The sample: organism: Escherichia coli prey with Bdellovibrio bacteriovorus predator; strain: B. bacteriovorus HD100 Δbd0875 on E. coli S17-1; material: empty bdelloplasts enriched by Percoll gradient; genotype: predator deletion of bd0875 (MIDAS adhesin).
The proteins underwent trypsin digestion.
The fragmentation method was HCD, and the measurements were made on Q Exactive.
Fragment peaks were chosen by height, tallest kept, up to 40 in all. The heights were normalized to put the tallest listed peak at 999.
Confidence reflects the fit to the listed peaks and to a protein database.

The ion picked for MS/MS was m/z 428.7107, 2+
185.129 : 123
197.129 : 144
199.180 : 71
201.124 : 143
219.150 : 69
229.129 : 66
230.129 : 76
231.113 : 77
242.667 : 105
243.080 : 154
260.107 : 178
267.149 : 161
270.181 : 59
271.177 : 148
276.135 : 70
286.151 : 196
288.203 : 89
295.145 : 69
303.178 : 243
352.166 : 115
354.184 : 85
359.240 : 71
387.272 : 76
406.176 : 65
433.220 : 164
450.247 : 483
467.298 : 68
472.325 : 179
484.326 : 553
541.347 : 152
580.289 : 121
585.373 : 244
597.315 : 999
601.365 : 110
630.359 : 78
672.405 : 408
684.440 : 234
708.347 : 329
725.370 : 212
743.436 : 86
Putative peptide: MQFFGAR
ID confidence: 99%
Theoretical neutral mass: 855.4061 Da
Matched intensity: 50%
Cleavages seen: 4 of 6
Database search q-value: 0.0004
Observed mass: 855.407 Da
Specificity: one end was not made by the enzyme
Stretches of unproven order: G5-R7
Fragment matches:
* 303.178 = y3
* 450.247 = y4
* 597.315 = y5
* 725.370 = y6
* 260.107 = b2
* 229.129 = y2-17
* 286.151 = y3-17
* 433.220 = y4-17
* 580.289 = y5-17
* 708.347 = y6-17
* 243.080 = b2-17
* 267.149 = FF-28 internal
* 276.135 = QF internal
* 295.145 = FF internal
* 352.166 = FFG internal